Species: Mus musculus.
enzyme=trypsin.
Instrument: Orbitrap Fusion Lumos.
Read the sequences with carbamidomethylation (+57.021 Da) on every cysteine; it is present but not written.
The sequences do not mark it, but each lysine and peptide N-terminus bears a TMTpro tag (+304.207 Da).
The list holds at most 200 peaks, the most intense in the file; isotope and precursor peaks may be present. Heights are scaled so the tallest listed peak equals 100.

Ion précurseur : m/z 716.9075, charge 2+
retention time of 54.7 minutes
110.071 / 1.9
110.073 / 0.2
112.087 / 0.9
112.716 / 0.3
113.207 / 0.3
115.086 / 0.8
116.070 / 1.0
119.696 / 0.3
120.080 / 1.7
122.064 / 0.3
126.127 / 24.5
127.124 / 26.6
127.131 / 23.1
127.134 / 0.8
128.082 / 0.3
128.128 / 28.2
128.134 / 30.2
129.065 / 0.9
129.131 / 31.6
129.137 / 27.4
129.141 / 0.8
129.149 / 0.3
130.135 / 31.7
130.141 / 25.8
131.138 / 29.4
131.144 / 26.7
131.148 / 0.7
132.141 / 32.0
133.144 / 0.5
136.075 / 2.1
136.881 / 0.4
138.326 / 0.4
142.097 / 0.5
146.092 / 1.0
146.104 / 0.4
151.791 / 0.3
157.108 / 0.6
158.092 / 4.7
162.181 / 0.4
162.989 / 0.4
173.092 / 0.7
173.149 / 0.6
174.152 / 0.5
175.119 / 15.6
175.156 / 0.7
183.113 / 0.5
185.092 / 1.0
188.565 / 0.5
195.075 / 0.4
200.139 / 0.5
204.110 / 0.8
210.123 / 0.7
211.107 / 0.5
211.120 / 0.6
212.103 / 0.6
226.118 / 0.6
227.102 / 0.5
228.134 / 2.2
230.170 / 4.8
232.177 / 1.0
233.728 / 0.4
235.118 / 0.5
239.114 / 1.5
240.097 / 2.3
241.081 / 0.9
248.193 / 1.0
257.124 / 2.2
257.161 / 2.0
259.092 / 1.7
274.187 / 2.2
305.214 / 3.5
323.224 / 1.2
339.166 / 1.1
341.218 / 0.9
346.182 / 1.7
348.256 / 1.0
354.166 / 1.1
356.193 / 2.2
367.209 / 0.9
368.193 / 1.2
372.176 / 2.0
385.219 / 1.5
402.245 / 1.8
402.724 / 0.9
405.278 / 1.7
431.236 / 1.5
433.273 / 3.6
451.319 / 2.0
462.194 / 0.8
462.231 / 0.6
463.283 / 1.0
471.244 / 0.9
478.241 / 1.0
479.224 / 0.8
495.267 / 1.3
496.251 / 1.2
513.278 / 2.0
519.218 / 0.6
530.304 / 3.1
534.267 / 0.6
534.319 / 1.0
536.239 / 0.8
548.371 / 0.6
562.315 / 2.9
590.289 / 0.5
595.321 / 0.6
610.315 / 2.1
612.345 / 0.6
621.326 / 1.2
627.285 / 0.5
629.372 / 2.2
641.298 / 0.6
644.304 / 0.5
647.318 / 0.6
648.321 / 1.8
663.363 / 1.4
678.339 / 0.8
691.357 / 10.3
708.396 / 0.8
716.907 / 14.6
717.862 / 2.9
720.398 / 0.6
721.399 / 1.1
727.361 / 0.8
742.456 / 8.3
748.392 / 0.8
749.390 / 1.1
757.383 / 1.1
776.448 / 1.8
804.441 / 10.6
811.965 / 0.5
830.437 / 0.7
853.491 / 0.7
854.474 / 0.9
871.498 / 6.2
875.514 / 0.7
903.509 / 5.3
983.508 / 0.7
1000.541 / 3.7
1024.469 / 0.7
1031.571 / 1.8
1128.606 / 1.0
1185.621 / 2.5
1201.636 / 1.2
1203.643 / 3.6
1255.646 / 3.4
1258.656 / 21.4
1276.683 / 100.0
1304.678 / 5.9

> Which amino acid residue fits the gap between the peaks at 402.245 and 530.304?
The gap comes to 128.059. The residue that fits is glutamine (Q), residue mass 128.059.

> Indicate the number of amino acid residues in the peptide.
It has 9 residues.

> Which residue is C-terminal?
Arginine (R)

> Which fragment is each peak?
imm. R-17 112.09
reporter 126.13
reporter 127.12
reporter 127.13
reporter 127.13
reporter 128.13
reporter 128.13
reporter 129.13
reporter 129.14
reporter 129.14
reporter 130.14
reporter 130.14
reporter 131.14
reporter 131.14
reporter 131.15
reporter 132.14
reporter 133.14
y1-18 157.11
y1-17 158.09
y1 175.12
y2-17 257.16
y2 274.19
tag ion 305.21
LVQ internal 341.22
EEL-18 internal 354.17
VQQ internal 356.19
EEL internal 372.18
y3-17 385.22
y3 402.25
a1 405.28
b1 433.27
EELV internal 471.24
y4-17 513.28
y4 530.30
a2 534.32
b2 562.32
y5-17 612.35
y5 629.37
a3 663.36
b3 691.36
p-17(2+) 708.40
p(2+) 716.91
y6 742.46
a4 776.45
b4 804.44
y7-18 853.49
y7-17 854.47
y7 871.50
a5 875.51
b5 903.51
y8-17 983.51
y8 1000.54
b6 1031.57

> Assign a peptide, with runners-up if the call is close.
QEELVQQVR (confidence 0.99)